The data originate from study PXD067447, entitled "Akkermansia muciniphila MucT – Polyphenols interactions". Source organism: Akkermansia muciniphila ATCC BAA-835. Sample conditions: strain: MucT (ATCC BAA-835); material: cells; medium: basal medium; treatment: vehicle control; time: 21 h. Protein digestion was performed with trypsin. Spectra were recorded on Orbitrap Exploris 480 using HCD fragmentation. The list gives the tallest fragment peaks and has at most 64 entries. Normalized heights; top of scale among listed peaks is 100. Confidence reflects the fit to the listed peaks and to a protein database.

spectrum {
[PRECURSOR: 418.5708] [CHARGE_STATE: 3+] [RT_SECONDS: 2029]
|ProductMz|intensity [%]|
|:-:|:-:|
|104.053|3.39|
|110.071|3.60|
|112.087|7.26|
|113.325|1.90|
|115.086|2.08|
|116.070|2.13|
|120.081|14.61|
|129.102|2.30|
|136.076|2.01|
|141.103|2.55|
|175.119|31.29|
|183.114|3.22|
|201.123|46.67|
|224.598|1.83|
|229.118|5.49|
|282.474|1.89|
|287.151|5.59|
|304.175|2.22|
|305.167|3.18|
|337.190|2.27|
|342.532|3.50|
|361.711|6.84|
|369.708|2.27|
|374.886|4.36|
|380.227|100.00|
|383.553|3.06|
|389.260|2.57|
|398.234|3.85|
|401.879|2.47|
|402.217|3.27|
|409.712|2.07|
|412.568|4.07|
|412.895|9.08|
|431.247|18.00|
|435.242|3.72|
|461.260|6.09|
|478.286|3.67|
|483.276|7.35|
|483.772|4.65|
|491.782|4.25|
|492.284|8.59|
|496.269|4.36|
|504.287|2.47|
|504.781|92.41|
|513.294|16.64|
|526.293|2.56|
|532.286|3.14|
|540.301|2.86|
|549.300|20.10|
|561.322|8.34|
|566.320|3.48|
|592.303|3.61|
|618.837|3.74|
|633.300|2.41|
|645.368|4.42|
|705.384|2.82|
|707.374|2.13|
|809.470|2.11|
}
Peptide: DLFRIMFRR (0.99)
PTMs: none | Chemical formula: C57H92N18O12S | Calculated mass: 1252.6863 Da | Error: +3.4 ppm | Intensity explained: 76% | Cleavages seen: 6 of 8 | Source protein: HlyC/CorC family transporter (Amuc_0380, B2UNA7) | Position in protein: 270-278 | Taxon: Akkermansia muciniphila
Fragment assignments: 104.053 imm(M) | 112.087 imm(R-17) | 120.081 imm(F) | 175.119 y1 | 201.123 a2 | 229.118 b2 | 304.175 FR internal | 305.167 y4^2 | 342.532 y7^3 | 361.711 y5^2 | 380.227 y8^3 | 412.568 precursor-18^3 | 412.895 precursor-17^3 | 431.247 y6-17^2 | 461.260 y3-17 | 478.286 y3 | 504.781 y7-17^2 | 513.294 y7^2 | 532.286 b4 | 540.301 b8^2 | 561.322 y8-17^2 | 592.303 y4-17 | 645.368 b5 | 705.384 y5-17